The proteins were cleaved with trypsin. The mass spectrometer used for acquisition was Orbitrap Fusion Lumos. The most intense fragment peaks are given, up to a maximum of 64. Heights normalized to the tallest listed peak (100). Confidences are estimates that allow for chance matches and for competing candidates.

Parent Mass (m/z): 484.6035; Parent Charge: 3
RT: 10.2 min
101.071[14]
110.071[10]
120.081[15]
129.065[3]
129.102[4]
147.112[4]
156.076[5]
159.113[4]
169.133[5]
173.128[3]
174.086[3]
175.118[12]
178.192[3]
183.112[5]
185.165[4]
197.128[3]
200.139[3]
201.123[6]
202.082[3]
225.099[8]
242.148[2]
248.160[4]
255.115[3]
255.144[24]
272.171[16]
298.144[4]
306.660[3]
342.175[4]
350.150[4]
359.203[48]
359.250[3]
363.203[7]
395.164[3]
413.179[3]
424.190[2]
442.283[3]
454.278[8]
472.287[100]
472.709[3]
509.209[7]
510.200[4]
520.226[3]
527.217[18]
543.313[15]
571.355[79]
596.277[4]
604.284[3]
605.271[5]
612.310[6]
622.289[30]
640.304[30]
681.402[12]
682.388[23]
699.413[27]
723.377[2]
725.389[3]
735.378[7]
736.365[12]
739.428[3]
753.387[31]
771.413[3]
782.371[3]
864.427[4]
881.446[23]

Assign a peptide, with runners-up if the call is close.
1. NSSHTLLQVLSPR | confident

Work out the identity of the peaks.
101.07 is imm. Q | 110.07 is imm. H | 173.13 is internal LS-CO | 174.09 is a2 | 175.12 is y1 | 183.11 is internal LS-H2O | 201.12 is internal LS | 202.08 is b2 | 225.10 is internal SH | 242.15 is internal LQ | 255.14 is y2-NH3 | 272.17 is y2 | 342.18 is y3-NH3 | 359.20 is y3 | 413.18 is internal SSHT | 454.28 is y4-H2O | 472.29 is y4 | 509.21 is b5-H2O | 527.22 is b5 | 571.36 is y5 | 612.31 is a6 | 622.29 is b6-H2O | 640.30 is b6 | 681.40 is y6-H2O | 682.39 is y6-NH3 | 699.41 is y6 | 725.39 is a7 | 735.38 is b7-H2O | 736.37 is b7-NH3 | 753.39 is b7 | 864.43 is b8-NH3 | 881.45 is b8

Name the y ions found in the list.
y1, y2, y3, y4, y5 and y6.

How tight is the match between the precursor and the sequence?
Against the calculated m/z of 484.6037, the error is -0.4 ppm.